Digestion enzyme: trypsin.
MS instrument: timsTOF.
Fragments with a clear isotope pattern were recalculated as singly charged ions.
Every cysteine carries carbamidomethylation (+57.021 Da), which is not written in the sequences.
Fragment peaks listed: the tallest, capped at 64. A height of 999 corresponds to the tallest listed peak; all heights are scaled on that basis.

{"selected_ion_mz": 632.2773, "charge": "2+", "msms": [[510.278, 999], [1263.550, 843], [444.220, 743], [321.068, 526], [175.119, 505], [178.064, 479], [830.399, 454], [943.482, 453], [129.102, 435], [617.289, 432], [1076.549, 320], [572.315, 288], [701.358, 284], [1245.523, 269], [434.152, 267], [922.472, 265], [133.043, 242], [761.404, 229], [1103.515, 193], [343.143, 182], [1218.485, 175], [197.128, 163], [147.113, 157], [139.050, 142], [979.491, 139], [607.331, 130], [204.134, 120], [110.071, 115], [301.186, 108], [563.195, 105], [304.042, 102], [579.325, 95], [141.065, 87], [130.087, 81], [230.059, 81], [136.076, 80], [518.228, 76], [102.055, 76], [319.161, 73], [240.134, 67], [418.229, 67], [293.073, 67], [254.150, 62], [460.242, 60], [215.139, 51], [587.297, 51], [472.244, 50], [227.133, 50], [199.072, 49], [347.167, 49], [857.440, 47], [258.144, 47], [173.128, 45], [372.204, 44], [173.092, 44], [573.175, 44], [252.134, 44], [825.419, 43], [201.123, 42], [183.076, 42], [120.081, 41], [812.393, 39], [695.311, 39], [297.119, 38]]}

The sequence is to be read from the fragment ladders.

Taking the precursor at m/z 632.2773 with its charge of 2+, we get a neutral mass of 1262.540 Da.

From the C-terminus, the y series, with water plus one proton (19.018) as its origin:
y1 175.119: +156.101 = R
y3 347.167: +172.048 = a gap (could be D + G, in either order)
y4 444.220: +97.053 = P
y5 572.315: +128.095 = K
y6 701.358: +129.043 = E
y7 830.399: +129.041 = E
y8 943.482: +113.083 = L/I
y9 1103.515: +160.033 = C(+57.02)
From: last y ion; to: whole peptide (MH+); difference: 160.03 = C(+57.02)

The b series goes from the N-terminus, and its starting value is a proton (1.007):
b2 321.068: +320.061 = tentatively C(+57.02) + C(+57.02)
b3 434.152: +113.084 = L/I
b4 563.195: +129.043 = E

Sequence with mass gaps: CCLEEKP[gap 172.048]R. L stands for leucine or isoleucine, which have the same mass.

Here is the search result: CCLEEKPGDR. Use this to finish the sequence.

- GD: calculated 172.048, observed 172.048
The peptide's calculated mass is 1262.538 Da.

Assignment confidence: almost certain
Fragment annotation: {"immonium E": 102.055, "a1": 133.043, "y1": 175.119, "a2": 293.073, "b2": 321.068, "y3": 347.167, "b3": 434.152, "y4": 444.220, "y8(2+)": 472.244, "b4": 563.195, "y5": 572.315, "y6": 701.358, "y7-H2O": 812.393, "y7": 830.399, "y8": 943.482, "y9": 1103.515, "p": 1263.550}